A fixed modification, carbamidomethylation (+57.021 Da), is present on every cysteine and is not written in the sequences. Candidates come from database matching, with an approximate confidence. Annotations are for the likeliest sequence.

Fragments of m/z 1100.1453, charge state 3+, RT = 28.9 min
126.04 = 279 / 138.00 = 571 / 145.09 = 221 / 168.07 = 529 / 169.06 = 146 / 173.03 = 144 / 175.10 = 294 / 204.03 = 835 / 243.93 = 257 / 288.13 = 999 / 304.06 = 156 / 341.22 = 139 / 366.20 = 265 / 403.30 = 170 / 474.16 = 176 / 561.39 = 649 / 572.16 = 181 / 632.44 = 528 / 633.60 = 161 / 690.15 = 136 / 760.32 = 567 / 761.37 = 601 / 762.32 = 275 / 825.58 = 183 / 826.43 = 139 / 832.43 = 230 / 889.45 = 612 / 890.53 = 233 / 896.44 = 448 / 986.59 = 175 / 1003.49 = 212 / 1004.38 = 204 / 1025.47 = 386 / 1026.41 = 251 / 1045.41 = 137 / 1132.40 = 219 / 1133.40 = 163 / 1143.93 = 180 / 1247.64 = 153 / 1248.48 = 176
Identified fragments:
y1+ 175.10
y2+ 288.13
y3+ 403.30
y5+ 561.39
y6+ 632.44
y7+ 761.37
y8+ 832.43
y9+ 889.45
y10+ 1003.49
y11+ 1132.40
y12+ 1247.64
b2+ 173.03
b3+ 304.06
b9+ 896.44
b10+ 1025.47
a2+ 145.09
y4+ or b5-H2O+ 474.16
y6+ isotope 633.60
y7+ isotope 762.32
y9+ isotope 890.53
y11+ isotope 1133.40
Assignment: TAMSTPHVAEPAENDQDEQDENGAEASADLR
Conf.: 0.99
Mods: none | Elemental formula: C131H204N40O58S | Calculated mass: 3297.3964 Da | Mass error: +5.4 ppm | Explained intensity: 57% | Protein match: Moesin (MSN, A0A287AK19) | Residues: 517-547 | Protein's organism: Sus scrofa | Precursor neutral mass: 3297.414 Da

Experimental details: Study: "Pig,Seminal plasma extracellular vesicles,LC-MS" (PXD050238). The biological material was derived from Sus scrofa domesticus. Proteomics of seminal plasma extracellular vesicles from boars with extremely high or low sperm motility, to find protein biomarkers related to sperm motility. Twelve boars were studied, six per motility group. The proteins were cleaved with trypsin. Precursors were fragmented using HCD; instrument: Orbitrap Fusion. Fragment masses are of low resolution, good to about 0.5 m/z.